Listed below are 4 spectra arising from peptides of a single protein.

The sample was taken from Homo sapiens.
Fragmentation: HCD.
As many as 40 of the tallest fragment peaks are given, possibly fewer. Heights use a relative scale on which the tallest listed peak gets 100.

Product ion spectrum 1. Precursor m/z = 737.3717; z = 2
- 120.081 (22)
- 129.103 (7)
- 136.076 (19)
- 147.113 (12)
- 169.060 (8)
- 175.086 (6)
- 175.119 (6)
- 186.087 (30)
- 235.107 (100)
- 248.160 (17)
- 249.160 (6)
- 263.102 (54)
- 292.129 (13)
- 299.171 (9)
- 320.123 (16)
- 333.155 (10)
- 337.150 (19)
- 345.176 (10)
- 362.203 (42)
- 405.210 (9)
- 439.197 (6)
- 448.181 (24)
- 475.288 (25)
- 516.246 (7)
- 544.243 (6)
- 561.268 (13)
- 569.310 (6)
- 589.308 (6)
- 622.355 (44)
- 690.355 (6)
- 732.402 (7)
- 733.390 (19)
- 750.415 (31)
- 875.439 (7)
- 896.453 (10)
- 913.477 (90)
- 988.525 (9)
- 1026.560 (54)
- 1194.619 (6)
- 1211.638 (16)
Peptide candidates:
1. DFGQLYQFLNTK	0.99
Fragment assignments: 235.107 [a2]; 913.477 [y7]; 263.102 [b2]; 1026.560 [y8]; 622.355 [y5]; 362.203 [y3]; 750.415 [y6]; 186.087 [internal-GQ]; 475.288 [y4]; 448.181 [b4]; 120.081 [immonium F]; 733.390 [y6-NH3]; 136.076 [immonium Y]; 248.160 [y2]; 320.123 [b3]; 1211.638 [y10]; 292.129 [a3]; 561.268 [b5]; 147.113 [y1]; 345.176 [y3-NH3]; 333.155 [internal-FGQ]; 896.453 [y7-NH3]; 405.210 [internal-QLY]; 299.171 [internal-GQL]; 732.402 [y6-H2O]; 129.103 [y1-H2O]; 439.197 [internal-YQF]; 1194.619 [y10-NH3]; 544.243 [b5-NH3]

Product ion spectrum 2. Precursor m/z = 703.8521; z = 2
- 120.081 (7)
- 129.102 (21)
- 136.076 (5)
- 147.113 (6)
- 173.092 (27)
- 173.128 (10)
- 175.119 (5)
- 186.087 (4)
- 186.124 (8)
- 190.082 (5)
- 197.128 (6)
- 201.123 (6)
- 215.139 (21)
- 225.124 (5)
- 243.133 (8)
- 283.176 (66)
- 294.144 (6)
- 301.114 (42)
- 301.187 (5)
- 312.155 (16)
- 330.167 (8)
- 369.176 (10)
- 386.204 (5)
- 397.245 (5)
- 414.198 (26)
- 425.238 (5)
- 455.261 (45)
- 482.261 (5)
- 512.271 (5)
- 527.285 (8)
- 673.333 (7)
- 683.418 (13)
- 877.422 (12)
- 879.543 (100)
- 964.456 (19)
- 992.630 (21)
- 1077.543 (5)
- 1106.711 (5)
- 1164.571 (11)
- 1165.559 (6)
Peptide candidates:
1. ELSLSGFSMPGKPG	0.99
Fragment assignments: 283.176 [y3-H2O]; 455.261 [y5]; 173.092 [y2]; 215.139 [a2]; 964.456 [y10]; 312.155 [b3-H2O]; 877.422 [y9]; 1164.571 [y12]; 243.133 [b2]; 330.167 [b3]; 120.081 [immonium F]; 673.333 [y7]; 512.271 [b5-H2O]; 301.187 [y3]; 425.238 [b4-H2O]; 1077.543 [y11]; 225.124 [b2-H2O]

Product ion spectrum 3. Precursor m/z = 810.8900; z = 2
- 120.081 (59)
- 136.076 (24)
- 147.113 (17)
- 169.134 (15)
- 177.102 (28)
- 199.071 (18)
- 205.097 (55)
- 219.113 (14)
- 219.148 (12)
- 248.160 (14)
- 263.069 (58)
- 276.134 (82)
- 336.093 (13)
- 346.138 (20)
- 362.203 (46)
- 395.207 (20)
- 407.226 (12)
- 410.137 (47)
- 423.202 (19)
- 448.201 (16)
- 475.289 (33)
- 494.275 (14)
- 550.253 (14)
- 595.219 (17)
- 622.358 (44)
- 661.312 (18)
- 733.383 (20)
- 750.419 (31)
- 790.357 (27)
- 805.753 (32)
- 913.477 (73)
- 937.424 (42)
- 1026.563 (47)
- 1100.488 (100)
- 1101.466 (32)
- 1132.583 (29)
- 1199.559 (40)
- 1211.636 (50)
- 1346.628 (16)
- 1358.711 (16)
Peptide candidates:
1. M(ox)DFGQLYQFLNTK	0.99
Fragment assignments: 276.134 [internal-QF]; 913.477 [y7]; 120.081 [immonium F]; 263.069 [b2]; 205.097 [internal-FG]; 1211.636 [y10]; 410.137 [b3]; 1026.563 [y8]; 362.203 [y3]; 622.358 [y5]; 475.289 [y4]; 750.419 [y6]; 177.102 [internal-FG-CO]; 136.076 [immonium Y]; 733.383 [y6-NH3]; 346.138 [b3-CH4SO]; 199.071 [b2-CH4SO]; 595.219 [b5]; 147.113 [y1]; 1358.711 [y11]; 248.160 [y2]

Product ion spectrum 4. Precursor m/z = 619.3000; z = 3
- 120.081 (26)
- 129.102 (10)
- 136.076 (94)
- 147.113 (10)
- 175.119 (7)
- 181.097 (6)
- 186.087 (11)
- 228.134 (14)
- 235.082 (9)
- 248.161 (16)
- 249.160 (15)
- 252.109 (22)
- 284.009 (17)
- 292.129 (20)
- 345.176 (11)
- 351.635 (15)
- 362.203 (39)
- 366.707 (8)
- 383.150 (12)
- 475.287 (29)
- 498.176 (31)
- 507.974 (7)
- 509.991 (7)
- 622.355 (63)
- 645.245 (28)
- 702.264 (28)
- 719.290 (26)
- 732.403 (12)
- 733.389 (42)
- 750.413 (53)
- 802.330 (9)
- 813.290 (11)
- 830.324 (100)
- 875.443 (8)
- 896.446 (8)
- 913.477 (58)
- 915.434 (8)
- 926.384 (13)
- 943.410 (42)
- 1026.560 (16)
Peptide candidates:
1. NHMDFGQLYQFLNTK	0.99
Fragment assignments: 830.324 [b7]; 136.076 [immonium Y]; 622.355 [y5]; 913.477 [y7]; 750.413 [y6]; 733.389 [y6-NH3]; 943.410 [b8]; 362.203 [y3]; 498.176 [b4]; 475.287 [y4]; 645.245 [b5]; 702.264 [b6]; 120.081 [immonium F]; 252.109 [b2]; 292.129 [internal-YQ]; 248.161 [y2]; 1026.560 [y8]; 351.635 [b6++]; 228.134 [internal-LN]; 926.384 [b8-NH3]; 383.150 [b3]; 732.403 [y6-H2O]; 813.290 [b7-NH3]; 345.176 [y3-NH3]; 186.087 [internal-GQ]; 129.102 [y1-H2O]; 147.113 [y1]; 235.082 [b2-NH3]; 802.330 [a7]; 366.707 [y6-H2O++]; 896.446 [y7-NH3]

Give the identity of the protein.
RWD domain-containing protein 2B (RWDD2B, P57060).

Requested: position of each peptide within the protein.
ELSLSGFSMPGKPG (212-225), NHMDFGQLYQFLNTK (290-304), MDFGQLYQFLNTK (292-304), DFGQLYQFLNTK (293-304).

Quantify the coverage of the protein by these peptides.
In residues: 29 of 319, or 9%.